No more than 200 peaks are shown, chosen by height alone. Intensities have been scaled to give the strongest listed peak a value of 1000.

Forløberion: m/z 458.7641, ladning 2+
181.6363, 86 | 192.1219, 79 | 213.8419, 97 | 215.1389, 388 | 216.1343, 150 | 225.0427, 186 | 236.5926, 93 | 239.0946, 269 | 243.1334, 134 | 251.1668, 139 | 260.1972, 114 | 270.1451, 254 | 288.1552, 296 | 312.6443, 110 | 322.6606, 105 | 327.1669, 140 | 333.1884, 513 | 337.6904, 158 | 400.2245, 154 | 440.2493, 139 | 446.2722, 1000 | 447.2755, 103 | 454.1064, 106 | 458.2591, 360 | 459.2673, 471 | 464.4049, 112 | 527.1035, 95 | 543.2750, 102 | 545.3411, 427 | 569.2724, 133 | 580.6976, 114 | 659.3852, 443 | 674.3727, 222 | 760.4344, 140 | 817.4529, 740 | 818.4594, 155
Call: VGTNVITGR, firm, 99%
Modifications: none
Molecular formula: C38H69N13O13
Calculated monoisotopic mass: 915.5138 Da
Matched intensity: 49%
Backbone bonds with an ion: 6 of 8
Protein match: Glutamate 5-kinase (proB, Q8KCG4)
Location: 15-23
Neutral mass: 915.514 Da
Marked peaks:
* 215.1389 = int IT
* 333.1884 = y3
* 400.2245 = y8-18^2
* 446.2722 = y4
* 447.2755 = y4 iso1
* 545.3411 = y5
* 659.3852 = y6
* 760.4344 = y7
* 817.4529 = y8
* 818.4594 = y8 iso1

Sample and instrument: Material from Chlorobaculum tepidum TLS was analysed. The sample: material: extracellular sulfur globules; time: 20 hours post incubation. The protease used was trypsin. For these spectra the fragmentation method was HCD.